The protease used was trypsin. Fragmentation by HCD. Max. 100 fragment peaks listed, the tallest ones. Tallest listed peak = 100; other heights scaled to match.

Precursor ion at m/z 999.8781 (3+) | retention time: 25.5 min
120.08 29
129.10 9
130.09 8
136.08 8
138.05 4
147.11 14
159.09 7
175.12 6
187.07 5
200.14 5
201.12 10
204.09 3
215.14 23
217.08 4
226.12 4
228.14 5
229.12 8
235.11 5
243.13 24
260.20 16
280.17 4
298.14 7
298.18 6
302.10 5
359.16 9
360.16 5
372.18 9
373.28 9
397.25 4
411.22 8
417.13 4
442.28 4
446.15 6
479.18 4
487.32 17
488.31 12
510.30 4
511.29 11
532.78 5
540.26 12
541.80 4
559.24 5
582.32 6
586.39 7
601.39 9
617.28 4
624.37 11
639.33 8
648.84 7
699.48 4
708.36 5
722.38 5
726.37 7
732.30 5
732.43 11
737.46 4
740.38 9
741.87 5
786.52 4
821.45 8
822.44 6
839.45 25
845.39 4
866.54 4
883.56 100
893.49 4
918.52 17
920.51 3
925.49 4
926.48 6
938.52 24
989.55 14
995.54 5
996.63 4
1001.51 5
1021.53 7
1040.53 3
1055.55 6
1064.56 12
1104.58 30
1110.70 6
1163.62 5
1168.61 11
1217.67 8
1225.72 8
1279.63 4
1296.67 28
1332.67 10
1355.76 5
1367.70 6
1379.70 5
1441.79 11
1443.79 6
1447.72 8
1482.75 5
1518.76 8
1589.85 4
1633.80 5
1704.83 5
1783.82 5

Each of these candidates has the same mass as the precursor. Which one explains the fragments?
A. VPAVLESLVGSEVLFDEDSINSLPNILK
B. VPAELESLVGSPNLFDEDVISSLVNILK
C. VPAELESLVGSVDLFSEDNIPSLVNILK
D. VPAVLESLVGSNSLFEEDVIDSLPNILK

Best fit: C

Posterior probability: 98%
Marked peaks:
120.08	immonium F
129.10	y(1)-18
130.09	y(1)-17
147.11	y(1)
200.14	internal NI-28
201.12	internal SL
217.08	internal ES
228.14	internal NI
229.12	internal DL
235.11	internal FS
260.20	y(2)
280.17	internal IPS-18
298.14	internal PAE
298.18	internal IPS
359.16	internal GSVD
373.28	y(3)
397.25	internal PSLV
411.22	internal PAEL
442.28	y(8)^2
446.15	internal SEDN
479.18	internal FSED
487.32	y(4)
510.30	b(5)
511.29	internal PSLVN
540.26	internal PAELE
586.39	y(5)
624.37	internal PSLVNI
639.33	b(6)
699.48	y(6)
708.36	b(7)-18
726.37	b(7)
786.52	y(7)
821.45	b(8)-18
839.45	b(8)
866.54	y(8)-17
883.56	y(8)
920.51	b(9)-18
938.52	b(9)
995.54	b(10)
996.63	y(9)
1021.53	y(19)-18^2
1064.56	b(11)-18
1110.70	y(10)
1163.62	b(12)-18
1225.72	y(11)
1296.67	b(13)
1441.79	y(13)
Likely also present: LEEASLLHQFQADADDIDAWMLDILK, charge 3, m/z 1000.83; its peaks: b(2) 243.13, b(3) 372.18, y(4) 488.31, y(5) 601.39, y(6) 732.43, y(7) 918.52, y(8) 989.55, y(9) 1104.58, y(10) 1217.67, b(12) 1367.70, y(12) 1447.72, b(16) 1783.82